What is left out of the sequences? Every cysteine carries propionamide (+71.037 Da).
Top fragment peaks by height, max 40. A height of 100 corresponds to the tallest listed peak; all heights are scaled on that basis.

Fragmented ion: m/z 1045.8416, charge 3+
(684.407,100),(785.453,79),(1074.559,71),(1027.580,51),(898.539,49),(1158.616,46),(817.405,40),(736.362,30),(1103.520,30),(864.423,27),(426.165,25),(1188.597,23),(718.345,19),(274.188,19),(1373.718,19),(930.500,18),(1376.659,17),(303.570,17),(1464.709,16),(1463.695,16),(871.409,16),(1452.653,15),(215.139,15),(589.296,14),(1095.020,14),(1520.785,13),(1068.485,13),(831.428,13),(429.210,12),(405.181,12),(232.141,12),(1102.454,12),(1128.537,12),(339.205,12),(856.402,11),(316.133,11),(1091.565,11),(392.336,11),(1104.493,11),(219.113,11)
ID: AFADALEVIPM[+15.9949]ALAENSGMNPIQTMTEVR
Probability correct: 90%
PTMs: oxidation on M11
Calculated monoisotopic mass: 3134.5086 Da
Backbone bonds with an ion: 13 of 28
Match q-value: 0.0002
Protein's organism: Bos taurus
Precursor neutral mass: 3134.503 Da
Marked peaks:
(684.407,100) none,(785.453,79) none,(1074.559,71) y9,(1027.580,51) none,(898.539,49) none,(1158.616,46) none,(817.405,40) b8,(736.362,30) y6,(1103.520,30) y20 2+,(864.423,27) y7,(426.165,25) none,(1188.597,23) y10,(718.345,19) b7,(274.188,19) y2,(1373.718,19) none,(930.500,18) b9,(1376.659,17) y12,(303.570,17) none,(1464.709,16) y13 M+1,(1463.695,16) y13,(871.409,16) none,(1452.653,15) none,(215.139,15) none,(589.296,14) b6,(1095.020,14) y20-NH3 2+,(1520.785,13) none,(1068.485,13) none,(831.428,13) none,(429.210,12) none,(405.181,12) b4,(232.141,12) none,(1102.454,12) none,(1128.537,12) none,(339.205,12) int PIQ,(856.402,11) none,(316.133,11) int PM[+15.9949]A,(1091.565,11) none,(392.336,11) none,(1104.493,11) none,(219.113,11) b2
Probable co-eluting peptide: ALQSTGM[+15.9949]GNSGNLGFYFDVMEITPEIIGR (3+, m/z 1045.17): 232.141 [y2], 684.407 [y6], 785.453 [y7], 898.539 [y8], 1027.580 [y9], 1158.616 [y10]

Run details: Source species: Bos taurus. Digest: trypsin. The instrument was Q Exactive HF.